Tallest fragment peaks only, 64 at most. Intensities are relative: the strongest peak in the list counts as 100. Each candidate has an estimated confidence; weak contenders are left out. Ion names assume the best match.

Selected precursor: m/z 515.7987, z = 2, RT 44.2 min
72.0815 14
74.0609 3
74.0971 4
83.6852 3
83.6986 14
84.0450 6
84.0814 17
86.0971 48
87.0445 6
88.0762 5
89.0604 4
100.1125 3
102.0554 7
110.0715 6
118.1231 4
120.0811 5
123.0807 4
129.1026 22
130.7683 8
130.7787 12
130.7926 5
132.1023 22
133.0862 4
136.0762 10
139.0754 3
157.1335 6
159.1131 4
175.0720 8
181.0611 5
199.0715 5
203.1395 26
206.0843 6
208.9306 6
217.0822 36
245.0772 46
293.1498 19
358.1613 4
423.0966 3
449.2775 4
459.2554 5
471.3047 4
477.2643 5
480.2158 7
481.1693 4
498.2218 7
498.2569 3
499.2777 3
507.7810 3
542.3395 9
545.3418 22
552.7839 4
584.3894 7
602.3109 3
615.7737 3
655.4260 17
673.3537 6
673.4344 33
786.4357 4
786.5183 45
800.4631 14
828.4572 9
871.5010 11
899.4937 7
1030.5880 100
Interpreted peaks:
m/z 72.0815: imm V
m/z 84.0450: imm E-H2O
m/z 84.0814: imm K-NH3
m/z 86.0971: imm L/I
m/z 102.0554: imm E
m/z 132.1023: y1
m/z 203.1395: y2
m/z 217.0822: a2
m/z 245.0772: b2
m/z 358.1613: b3
m/z 449.2775: y8-H2O++
m/z 471.3047: int(KRSV)
m/z 545.3418: y5
m/z 655.4260: y6-H2O
m/z 673.4344: y6
m/z 786.5183: y7
m/z 800.4631: a7
m/z 828.4572: b7
m/z 871.5010: a8
m/z 899.4937: b8
m/z 1030.5880: precursor
Peptide call: DELKRSVAL
Certainty: 99%
Other possibilities: none found
Monoisotopic mass: 1029.5819 Da | Precursor error: +1.0 ppm | Explained intensity: 66% | Taxon: Homo sapiens

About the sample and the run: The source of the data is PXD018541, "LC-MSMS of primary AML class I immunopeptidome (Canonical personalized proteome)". The sample was sourced from Homo sapiens. Conditions of this sample: material: leukemic blasts; clinical group: acute myeloid leukemia; extract: MHC class I peptides. Sample preparation did not include digestion with a protease. The data come from Q Exactive HF.